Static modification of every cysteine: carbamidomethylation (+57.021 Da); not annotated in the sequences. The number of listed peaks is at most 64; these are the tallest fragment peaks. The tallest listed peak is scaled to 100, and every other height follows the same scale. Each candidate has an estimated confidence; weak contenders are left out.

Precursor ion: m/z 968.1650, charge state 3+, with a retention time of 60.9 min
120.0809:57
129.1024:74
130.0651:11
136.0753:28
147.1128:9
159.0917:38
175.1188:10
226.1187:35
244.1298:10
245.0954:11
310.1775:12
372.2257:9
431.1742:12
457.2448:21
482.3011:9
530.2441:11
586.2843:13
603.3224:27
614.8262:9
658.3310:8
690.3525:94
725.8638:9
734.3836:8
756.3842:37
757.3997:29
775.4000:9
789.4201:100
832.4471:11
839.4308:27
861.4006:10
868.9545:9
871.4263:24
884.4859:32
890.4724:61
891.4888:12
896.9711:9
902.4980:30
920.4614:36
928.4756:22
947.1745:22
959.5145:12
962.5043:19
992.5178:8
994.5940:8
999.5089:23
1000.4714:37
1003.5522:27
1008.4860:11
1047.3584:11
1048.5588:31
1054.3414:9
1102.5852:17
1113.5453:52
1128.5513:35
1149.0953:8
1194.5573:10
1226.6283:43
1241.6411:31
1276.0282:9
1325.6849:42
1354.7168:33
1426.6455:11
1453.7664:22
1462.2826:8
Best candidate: KGSVFNTWKPM[Oxidation]WVVLLEDGIEFYK (high, 99%)
Chemical formula: C139H204N30O36S; Mass error: -1.5 ppm; Intensity explained: 44%; Species: Homo sapiens
Marked peaks: 120.0809 [imm(F)], 129.1024 [y1-H2O], 136.0753 [imm(Y)], 147.1128 [y1], 159.0917 [imm(W)], 226.1187 [int GSV-H2O], 244.1298 [int GSV], 310.1775 [y2], 372.2257 [b4], 431.1742 [int PM[Oxidation]W], 457.2448 [y3], 530.2441 [int PM[Oxidation]WV], 586.2843 [y4], 734.3836 [b7], 756.3842 [y6], 871.4263 [y7], 920.4614 [b8], 962.5043 [precursor-NH3+++], 1000.4714 [y8], 1048.5588 [b9], 1102.5852 [b19++], 1113.5453 [y9], 1226.6283 [y10], 1325.6849 [y11]

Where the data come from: Sample origin: Homo sapiens. The proteins underwent trypsin digestion. These are HCD spectra.